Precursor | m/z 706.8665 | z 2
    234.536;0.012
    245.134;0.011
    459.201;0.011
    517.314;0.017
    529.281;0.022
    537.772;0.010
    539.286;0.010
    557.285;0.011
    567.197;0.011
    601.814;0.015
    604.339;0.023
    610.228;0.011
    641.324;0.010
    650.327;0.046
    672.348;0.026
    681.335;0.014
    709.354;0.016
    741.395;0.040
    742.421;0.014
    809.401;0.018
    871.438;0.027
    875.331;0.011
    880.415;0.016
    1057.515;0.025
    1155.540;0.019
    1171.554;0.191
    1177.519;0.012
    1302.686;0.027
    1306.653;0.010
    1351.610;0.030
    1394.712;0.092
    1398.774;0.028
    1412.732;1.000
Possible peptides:
* LKDWEHSQTLR (0.99)
Mods: none
Molecular formula: C62H97N19O19
Calculated monoisotopic mass: 1411.7208 Da
Precursor mass error: -1.7 ppm
Backbone bonds with an ion: 5 of 10
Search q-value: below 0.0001
Taxon: Homo sapiens
Residues the ladder does not order: D3-E5, Q8-R11
Annotation: 517.314 y4, 604.339 y5, 741.395 y6, 1171.554 y9, 650.327 y10++, 672.348 b5, 809.401 b6, 641.324 y10-H2O++, 1412.732 precursor

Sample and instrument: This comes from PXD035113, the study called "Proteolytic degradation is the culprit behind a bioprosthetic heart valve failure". Sample source (organism): Homo sapiens. Peptides were produced with trypsin as the protease. MS used: maXis.